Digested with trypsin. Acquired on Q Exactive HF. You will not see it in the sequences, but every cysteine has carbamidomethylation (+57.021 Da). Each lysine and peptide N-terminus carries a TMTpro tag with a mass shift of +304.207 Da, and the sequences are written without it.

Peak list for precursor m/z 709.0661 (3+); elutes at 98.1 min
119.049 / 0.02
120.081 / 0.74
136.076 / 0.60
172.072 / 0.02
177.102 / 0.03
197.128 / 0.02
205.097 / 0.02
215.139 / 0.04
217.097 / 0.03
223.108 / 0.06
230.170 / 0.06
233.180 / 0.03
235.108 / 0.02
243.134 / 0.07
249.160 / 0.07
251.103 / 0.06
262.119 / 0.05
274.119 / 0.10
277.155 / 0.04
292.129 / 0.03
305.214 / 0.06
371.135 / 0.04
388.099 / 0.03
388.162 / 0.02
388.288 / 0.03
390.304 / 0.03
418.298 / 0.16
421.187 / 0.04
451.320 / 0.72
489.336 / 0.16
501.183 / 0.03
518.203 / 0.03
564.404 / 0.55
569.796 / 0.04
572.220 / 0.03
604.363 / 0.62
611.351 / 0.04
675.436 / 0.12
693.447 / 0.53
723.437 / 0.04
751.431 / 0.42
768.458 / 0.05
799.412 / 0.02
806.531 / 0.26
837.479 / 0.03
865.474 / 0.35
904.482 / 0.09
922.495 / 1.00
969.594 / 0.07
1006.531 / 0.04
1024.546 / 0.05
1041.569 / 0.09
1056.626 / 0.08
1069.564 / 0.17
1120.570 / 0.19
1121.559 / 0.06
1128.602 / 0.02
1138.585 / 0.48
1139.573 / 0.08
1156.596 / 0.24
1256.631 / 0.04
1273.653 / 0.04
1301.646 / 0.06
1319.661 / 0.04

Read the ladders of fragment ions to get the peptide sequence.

The neutral mass is 2124.176 Da for the 3+ precursor at m/z 709.0661.

The y series goes from the C-terminus, and its starting value is water plus a proton (19.018):
y1 451.320: +432.302 = K(+304.21)
y2 564.404: +113.084 = L/I
y3 693.447: +129.043 = E
y4 806.531: +113.084 = L/I
y5 969.594: +163.063 = Y
y6 1056.626: +87.032 = S
From the last y ion up to MH+: 1068.56 = a gap, not read here

b ions in order from the N-terminus, measured from a proton (1.007):
b1 418.298: +417.291 = L/I with the terminal +304.21
b2 489.336: +71.038 = A
b3 604.363: +115.027 = D
b4 751.431: +147.068 = F
b5 865.474: +114.043 = N
b6 922.495: +57.021 = G
b7 1069.564: +147.069 = F
b8 1156.596: +87.032 = S
b9 1319.661: +163.065 = Y

LADFNGFSYLELK is the matched peptide, and its calculated mass is 2124.175 Da. The steps do not tell L from I, so the letters chosen there are not shown by the ladders.

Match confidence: 99%
Peak labels: 120.081 = imm. F, 136.076 = imm. Y, 172.072 = int. NG, 177.102 = int. GF-CO, 205.097 = int. GF, 215.139 = int. LE-CO, 217.097 = int. FS-H2O, 223.108 = int. SY-CO, 235.108 = int. FS, 243.134 = int. LE, 249.160 = int. YL-CO, 251.103 = int. SY, 262.119 = int. FN, 274.119 = int. GFS-H2O, 277.155 = int. YL, 292.129 = int. GFS, 305.214 = cleaved tag, 390.304 = a1, 418.298 = b1, 451.320 = y1, 489.336 = b2, 564.404 = y2, 604.363 = b3, 675.436 = y3-H2O, 693.447 = y3, 723.437 = a4, 751.431 = b4, 806.531 = y4, 837.479 = a5, 865.474 = b5, 904.482 = b6-H2O, 922.495 = b6, 969.594 = y5, 1041.569 = a7, 1056.626 = y6, 1069.564 = b7, 1128.602 = a8, 1138.585 = b8-H2O, 1139.573 = b8-NH3, 1156.596 = b8, 1301.646 = b9-H2O, 1319.661 = b9